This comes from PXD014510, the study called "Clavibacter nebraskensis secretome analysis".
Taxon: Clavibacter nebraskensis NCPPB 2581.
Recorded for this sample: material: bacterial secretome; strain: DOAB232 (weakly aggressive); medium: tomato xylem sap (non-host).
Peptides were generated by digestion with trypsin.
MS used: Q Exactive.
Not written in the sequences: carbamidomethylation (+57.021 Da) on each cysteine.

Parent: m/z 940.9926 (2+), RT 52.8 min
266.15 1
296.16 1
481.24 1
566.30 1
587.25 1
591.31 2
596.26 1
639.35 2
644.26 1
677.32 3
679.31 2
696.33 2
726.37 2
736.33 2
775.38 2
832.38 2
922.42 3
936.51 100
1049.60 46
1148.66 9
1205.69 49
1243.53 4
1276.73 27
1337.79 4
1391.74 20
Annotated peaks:
587.25  b6-18
639.35  y5
726.37  y6
832.38  b9
936.51  y8
1049.60  y9
1148.66  y10
1205.69  y11
1276.73  y12
1391.74  y13
Rank 1: AVGDFDAGVIPISYTTVR
Estimated probability: 0.90
Other candidates: nothing close
PTMs: none
Chemical formula: C85H133N21O27
Error: +1.4 ppm
Matched intensity: 89%
Cleavages seen: 8 of 17
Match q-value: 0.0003
Protein match: Secreted protein containg a cellulose-binding domain and an expansin domain (CMN_00144, A0AAI8ZFS2)
Organism: Clavibacter nebraskensis
Order taken from the database: A1-F5, P11-I12, Y14-R18